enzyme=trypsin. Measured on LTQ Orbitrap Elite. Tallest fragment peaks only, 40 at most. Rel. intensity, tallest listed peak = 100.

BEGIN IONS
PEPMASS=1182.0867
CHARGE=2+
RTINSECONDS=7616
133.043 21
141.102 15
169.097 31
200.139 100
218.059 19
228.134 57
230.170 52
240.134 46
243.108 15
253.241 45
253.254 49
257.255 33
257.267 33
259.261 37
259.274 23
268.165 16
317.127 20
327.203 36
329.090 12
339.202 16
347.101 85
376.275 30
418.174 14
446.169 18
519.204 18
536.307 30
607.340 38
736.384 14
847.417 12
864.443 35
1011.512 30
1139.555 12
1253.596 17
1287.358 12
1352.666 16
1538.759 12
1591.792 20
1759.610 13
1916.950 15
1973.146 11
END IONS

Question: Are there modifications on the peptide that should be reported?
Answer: Yes, modified as follows: carbamidomethylation on C4, carbamidomethylation on C18 and a TMT 6/10/11-plex tag on K19.

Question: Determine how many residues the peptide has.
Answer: Its length is 19 residues.

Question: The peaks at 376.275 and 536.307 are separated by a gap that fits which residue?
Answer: The match is cysteine (C) with carbamidomethylation: gap 160.032, residue mass 160.031.

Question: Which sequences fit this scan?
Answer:
1) NLVC(+57.02)GEVPAAVNQFQEAC(+57.02)K(+229.16), probability 99%

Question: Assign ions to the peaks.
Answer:
ion	m/z
immonium C(cam)	133.043
a2	200.139
b2	228.134
tag ion	230.170
PAA internal	240.134
VPA internal	268.165
VC(+57.02)G internal	317.127
b3	327.203
C(+57.02)GE-H2O internal	329.090
VPAA internal	339.202
C(+57.02)GE internal	347.101
y1	376.275
VC(+57.02)GE internal	446.169
y2	536.307
y3	607.340
y4	736.384
y5-NH3	847.417
y5	864.443
b10	1011.512
y7	1139.555
y8	1253.596
b13	1352.666
y12	1591.792

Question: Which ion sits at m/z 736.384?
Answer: The ion at m/z 736.384 is y4, corresponding to the last 4 residues (EACK), charge 1+.